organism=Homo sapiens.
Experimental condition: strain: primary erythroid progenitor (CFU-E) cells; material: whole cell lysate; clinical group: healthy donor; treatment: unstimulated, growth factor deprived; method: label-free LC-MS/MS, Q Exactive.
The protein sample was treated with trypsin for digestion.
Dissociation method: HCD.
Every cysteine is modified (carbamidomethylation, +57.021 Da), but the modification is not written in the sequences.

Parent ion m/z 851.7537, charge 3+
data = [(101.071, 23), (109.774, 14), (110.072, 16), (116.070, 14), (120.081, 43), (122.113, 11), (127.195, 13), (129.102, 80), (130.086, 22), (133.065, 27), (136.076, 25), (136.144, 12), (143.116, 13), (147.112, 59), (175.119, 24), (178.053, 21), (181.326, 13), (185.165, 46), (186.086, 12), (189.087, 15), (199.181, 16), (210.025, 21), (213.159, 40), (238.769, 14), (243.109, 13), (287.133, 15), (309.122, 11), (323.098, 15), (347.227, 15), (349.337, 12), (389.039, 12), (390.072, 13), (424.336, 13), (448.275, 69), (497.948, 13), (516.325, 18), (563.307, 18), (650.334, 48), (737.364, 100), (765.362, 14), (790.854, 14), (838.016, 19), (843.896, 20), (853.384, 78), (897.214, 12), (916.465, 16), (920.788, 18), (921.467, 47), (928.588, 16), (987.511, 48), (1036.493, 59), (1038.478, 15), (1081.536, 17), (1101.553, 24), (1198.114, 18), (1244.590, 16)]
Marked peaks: y7 = 737.364 | y1-H2O = 129.102 | y4 = 448.275 | y1 = 147.112 | b9 = 987.511 | y6 = 650.334 | a2 = 185.165 | immonium F = 120.081 | b2 = 213.159 | b10 = 1101.553 | immonium Q = 101.071 | y1-NH3 = 130.086 | b16-NH3^2+ = 843.896 | y5 = 563.307 | b4 = 516.325 | int(TAN) = 287.133 | y3 = 347.227
Proposed peptide: VLFRPSDTANSSNQDALSSN[Deamidated]TSLK - probable, 90%
Elemental formula: C106H173N31O42
Theoretical neutral mass: 2552.2354 Da
Error: +1.5 ppm
Bond coverage: 10 of 23
From protein: ER membrane protein complex subunit 5 (MMGT1, Q8N4V1)
Protein's organism: Homo sapiens
Measured neutral mass: 2552.239 Da